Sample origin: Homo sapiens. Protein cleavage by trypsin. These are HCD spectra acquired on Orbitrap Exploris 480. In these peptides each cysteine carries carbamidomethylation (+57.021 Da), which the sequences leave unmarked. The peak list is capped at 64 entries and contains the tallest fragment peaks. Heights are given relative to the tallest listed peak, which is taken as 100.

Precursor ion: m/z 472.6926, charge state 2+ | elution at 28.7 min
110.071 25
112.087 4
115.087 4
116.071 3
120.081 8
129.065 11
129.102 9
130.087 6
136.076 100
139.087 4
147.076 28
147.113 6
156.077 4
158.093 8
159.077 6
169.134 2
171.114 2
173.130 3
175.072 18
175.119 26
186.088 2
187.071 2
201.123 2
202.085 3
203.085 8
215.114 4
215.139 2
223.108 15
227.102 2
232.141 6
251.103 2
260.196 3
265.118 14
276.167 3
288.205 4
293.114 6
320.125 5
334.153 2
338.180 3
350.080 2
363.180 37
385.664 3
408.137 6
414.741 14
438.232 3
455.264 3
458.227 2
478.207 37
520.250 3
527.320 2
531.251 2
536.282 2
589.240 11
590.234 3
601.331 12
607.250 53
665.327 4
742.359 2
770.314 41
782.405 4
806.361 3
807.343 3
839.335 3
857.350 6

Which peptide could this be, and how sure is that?
SSYEDMGR
Posterior probability: 99%

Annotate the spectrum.
  175.119 y1+
  232.141 y2+
  363.180 y3+
  478.207 y4+
  607.250 y5+
  770.314 y6+
  385.664 y6++
  857.350 y7+
  175.072 b2+
  158.093 y1-NH3+
  215.114 y2-NH3+
  589.240 y5-H2O+
  839.335 y7-H2O+
  320.125 b3-H2O+
  147.076 a2+
  223.108 int. SY-CO
  251.103 int. SY
  265.118 int. YE-CO
  293.114 int. YE
  112.087 Imm-R-NH3
  136.076 Imm-Y

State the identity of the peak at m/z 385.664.
The peak at m/z 385.664 is the ion y6++, which here means the last 6 residues (YEDMGR), charge 2+.

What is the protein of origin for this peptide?
Aconitate hydratase, mitochondrial (ACO2, Q99798), residues 388 to 395.